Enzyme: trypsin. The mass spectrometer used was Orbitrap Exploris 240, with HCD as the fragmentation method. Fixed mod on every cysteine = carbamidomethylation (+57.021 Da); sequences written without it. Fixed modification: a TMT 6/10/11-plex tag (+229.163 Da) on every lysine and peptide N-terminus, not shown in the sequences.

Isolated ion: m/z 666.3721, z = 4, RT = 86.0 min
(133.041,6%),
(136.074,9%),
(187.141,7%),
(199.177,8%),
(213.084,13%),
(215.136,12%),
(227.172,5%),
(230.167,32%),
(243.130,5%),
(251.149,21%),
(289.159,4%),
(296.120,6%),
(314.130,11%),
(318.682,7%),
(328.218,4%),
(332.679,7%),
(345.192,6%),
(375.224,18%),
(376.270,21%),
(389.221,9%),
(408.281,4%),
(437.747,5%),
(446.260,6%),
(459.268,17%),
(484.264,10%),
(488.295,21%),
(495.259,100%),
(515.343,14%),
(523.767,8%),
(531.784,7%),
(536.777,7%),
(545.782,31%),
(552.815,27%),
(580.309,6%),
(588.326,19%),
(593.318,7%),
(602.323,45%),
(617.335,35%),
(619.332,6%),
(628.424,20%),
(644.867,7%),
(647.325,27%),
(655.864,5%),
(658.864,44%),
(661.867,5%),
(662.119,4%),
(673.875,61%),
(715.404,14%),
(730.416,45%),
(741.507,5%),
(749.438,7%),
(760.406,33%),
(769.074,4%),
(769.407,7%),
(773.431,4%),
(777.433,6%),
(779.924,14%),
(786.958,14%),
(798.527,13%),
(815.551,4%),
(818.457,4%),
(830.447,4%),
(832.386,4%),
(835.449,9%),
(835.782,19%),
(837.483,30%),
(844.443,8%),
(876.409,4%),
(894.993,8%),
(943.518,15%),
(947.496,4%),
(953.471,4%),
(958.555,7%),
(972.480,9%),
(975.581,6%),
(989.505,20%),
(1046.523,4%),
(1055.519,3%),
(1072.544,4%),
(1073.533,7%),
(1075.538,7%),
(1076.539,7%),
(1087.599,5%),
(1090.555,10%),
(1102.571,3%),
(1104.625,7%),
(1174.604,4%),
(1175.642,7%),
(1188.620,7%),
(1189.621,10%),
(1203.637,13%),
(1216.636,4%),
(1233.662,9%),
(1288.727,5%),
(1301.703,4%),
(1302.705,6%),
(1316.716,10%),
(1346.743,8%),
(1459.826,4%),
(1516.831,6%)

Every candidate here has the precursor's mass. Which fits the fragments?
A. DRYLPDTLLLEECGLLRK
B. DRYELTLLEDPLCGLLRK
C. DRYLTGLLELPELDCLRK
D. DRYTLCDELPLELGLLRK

Answer: A

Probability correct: 99%
Assigned peaks:
imm. C(cam): 133.041
imm. Y: 136.074
TL-CO internal: 187.141
LL-CO internal: 199.177
PD internal: 213.084
TL internal: 215.136
LL internal: 227.172
tag ion: 230.167
LE internal: 243.130
b2++: 251.149
PDT-H2O internal: 296.120
PDT internal: 314.130
TLL internal: 328.218
b3++: 332.679
b1: 345.192
y1: 376.270
b4++: 389.221
y5++: 408.281
b5++: 437.747
b2-NH3: 484.264
y6++: 488.295
b6++: 495.259
y2-NH3: 515.343
b7-H2O++: 536.777
b7++: 545.782
y7++: 552.815
b8-H2O++: 593.318
b8++: 602.323
y8++: 617.335
y3-NH3: 628.424
b3-NH3: 647.325
b9++: 658.864
precursor-H2O++++: 661.867
precursor-NH3++++: 662.119
y9++: 673.875
b10++: 715.404
y10++: 730.416
y4-NH3: 741.507
a4: 749.438
b4-NH3: 760.406
y17+++: 773.431
b4: 777.433
b11++: 779.924
y11++: 786.958
y5-NH3: 798.527
y5: 815.551
y12++: 837.483
b12++: 844.443
y13++: 894.993
y14++: 943.518
y6-NH3: 958.555
b6-NH3: 972.480
y6: 975.581
b6: 989.505
b7-H2O: 1072.544
b7-NH3: 1073.533
y7-NH3: 1087.599
b7: 1090.555
y7: 1104.625
a8: 1175.642
b8: 1203.637
y8-NH3: 1216.636
y8: 1233.662
a9: 1288.727
b9: 1316.716
y9: 1346.743
y10: 1459.826